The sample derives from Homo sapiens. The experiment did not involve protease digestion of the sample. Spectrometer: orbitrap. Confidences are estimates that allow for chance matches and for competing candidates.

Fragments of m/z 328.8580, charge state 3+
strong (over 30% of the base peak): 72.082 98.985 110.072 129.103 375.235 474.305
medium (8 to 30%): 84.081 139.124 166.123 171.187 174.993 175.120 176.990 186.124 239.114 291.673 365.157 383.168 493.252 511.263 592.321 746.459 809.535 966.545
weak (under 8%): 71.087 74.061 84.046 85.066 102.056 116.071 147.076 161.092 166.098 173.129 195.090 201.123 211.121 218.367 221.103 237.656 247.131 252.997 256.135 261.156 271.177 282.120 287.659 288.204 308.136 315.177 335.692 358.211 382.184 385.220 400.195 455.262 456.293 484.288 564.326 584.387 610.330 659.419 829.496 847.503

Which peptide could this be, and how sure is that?
HTSGKVSLR, very strong, 99%

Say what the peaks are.
375.235 [y3]; 110.072 [imm H]; 72.082 [imm V]; 474.305 [y4]; 175.120 [y1]; 84.081 [imm K-NH3]; 239.114 [b2]; 383.168 [b4]; 511.263 [b5]; 592.321 [b6-H2O]; 746.459 [y7]; 365.157 [b4-H2O]; 493.252 [b5-H2O]; 186.124 [int. GK]; 288.204 [y2]; 847.503 [y8]; 610.330 [b6]; 173.129 [int. SL-CO]; 584.387 [y5-H2O]; 74.061 [imm T]; 201.123 [int. SL]; 659.419 [y6]; 211.121 [a2]; 358.211 [y3-NH3]; 256.135 [b5++]; 271.177 [y2-NH3]; 221.103 [b2-H2O]; 237.656 [y4++]; 829.496 [y8-H2O]; 308.136 [b3-H2O]; 456.293 [y4-H2O]; 247.131 [b5-H2O++]

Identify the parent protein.
PAN2-PAN3 deadenylation complex catalytic subunit PAN2 (PAN2, Q504Q3), residues 213 to 221.

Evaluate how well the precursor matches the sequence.
With a calculated m/z of 328.8577, the error comes to +1.0 ppm.

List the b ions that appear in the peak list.
b2, b4, b5 and b6.